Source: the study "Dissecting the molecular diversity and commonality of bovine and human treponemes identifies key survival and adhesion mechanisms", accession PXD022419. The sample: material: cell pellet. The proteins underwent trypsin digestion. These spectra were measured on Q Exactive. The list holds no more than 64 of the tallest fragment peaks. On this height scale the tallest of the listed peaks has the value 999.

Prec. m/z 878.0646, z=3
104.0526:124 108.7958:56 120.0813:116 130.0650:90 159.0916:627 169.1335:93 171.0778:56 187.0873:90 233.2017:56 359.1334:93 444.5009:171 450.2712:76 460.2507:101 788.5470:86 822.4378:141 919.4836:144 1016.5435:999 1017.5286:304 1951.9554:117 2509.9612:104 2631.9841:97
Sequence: DGWAGMFDEFDMLTPPVGVAFSDK [0.60]
Precursor neutral mass: 2631.172 Da
Peaks accounted for: {"1016.5435": "y10", "159.0916": "Imm-W", "919.4836": "y9", "822.4378": "y8", "104.0526": "Imm-M", "120.0813": "Imm-F", "460.2507": "y9 2+", "359.1334": "b3", "450.2712": "int(PPVGV)"}